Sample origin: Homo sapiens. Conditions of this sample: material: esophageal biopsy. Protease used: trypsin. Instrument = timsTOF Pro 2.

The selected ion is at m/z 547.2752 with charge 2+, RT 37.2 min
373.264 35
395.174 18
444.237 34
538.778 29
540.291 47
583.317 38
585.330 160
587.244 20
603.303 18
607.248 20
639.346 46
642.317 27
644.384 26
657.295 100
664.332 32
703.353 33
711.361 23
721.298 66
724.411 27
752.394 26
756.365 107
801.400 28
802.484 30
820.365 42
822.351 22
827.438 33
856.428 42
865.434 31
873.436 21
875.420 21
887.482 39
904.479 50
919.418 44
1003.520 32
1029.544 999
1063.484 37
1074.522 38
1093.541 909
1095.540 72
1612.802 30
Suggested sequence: [Acetyl]-M[Oxidation]YRPDVVR
Assignment confidence: 0.90
Mods: acetylation on the N-terminus and oxidation on M1; Elemental formula: C47H76N14O14S; Mass error: -2.5 ppm; Backbone bonds with an ion: 4 of 7; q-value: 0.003; From protein: Transmembrane protease serine 11E (TMPRSS11E, Q9UL52); Taxon: Homo sapiens; Order not fixed by the main ion series: M1-R3, P4-D5
Identified fragments:
373.264 35 unassigned
395.174 18 unassigned
444.237 34 y7-NH3++
538.778 29 unassigned
540.291 47 unassigned
583.317 38 unassigned
585.330 160 y5
587.244 20 unassigned
603.303 18 unassigned
607.248 20 unassigned
639.346 46 unassigned
642.317 27 unassigned
644.384 26 unassigned
657.295 100 b5-CH4SO
664.332 32 unassigned
703.353 33 unassigned
711.361 23 unassigned
721.298 66 b5
724.411 27 y6-NH3
752.394 26 unassigned
756.365 107 b6-CH4SO
801.400 28 unassigned
802.484 30 unassigned
820.365 42 b6
822.351 22 unassigned
827.438 33 unassigned
856.428 42 unassigned
865.434 31 unassigned
873.436 21 unassigned
875.420 21 unassigned
887.482 39 y7-NH3
904.479 50 unassigned
919.418 44 b7
1003.520 32 unassigned
1029.544 999 unassigned
1063.484 37 unassigned
1074.522 38 unassigned
1093.541 909 precursor
1095.540 72 unassigned
1612.802 30 unassigned